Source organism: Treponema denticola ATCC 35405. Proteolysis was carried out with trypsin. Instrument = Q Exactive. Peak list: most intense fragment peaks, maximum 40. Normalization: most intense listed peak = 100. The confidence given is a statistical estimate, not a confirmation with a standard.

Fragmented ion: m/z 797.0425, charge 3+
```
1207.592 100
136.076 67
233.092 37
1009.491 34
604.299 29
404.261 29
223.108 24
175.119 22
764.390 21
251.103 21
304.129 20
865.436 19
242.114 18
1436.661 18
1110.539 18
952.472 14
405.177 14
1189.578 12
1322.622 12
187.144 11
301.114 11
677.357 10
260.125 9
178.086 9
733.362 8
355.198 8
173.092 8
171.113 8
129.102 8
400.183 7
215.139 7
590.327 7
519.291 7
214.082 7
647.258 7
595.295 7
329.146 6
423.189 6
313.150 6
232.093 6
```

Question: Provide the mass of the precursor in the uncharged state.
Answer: First m/z − 1.00728, then × 3: 2388.106 Da.

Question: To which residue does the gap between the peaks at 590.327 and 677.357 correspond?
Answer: The residue matching the gap of 87.030 is serine (S), residue mass 87.032.

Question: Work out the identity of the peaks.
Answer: y1 = 175.12; y3 = 404.26; y4 = 519.29; y5 = 590.33; y6 = 677.36; y7 = 764.39; y8 = 865.44; y9 = 952.47; y10 = 1009.49; y11 = 1110.54; y12 = 1207.59; y12²⁺ = 604.30; y13 = 1322.62; y14 = 1436.66; b2 = 251.10; b4 = 423.19; y12-H2O = 1189.58; y12-H2O²⁺ = 595.30; b2-H2O = 233.09; b3-H2O = 304.13; b4-H2O = 405.18; a2 = 223.11; int. AT = 173.09; int. TL-CO = 187.14; int. SSG-H2O = 214.08; int. TL = 215.14; int. SSG = 232.09; int. SAT-H2O = 242.11; int. SAT = 260.13; int. VND = 329.15; immonium Y = 136.08

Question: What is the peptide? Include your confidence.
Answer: YSATLSSGSVNDPTGSTSSADTKR (99%)

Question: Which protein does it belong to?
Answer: Conserved domain protein (TDE_1232, Q73NC3), residues 493 to 516.

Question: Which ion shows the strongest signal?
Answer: The identity of the m/z 1207.592 peak is y12: the last 12 residues (PTGSTSSADTKR), charge 1+.

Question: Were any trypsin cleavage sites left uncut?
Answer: The number of missed sites is 1: after K23.

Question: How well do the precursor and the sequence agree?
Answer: Calculation gives m/z 797.0420, hence an error of +0.7 ppm.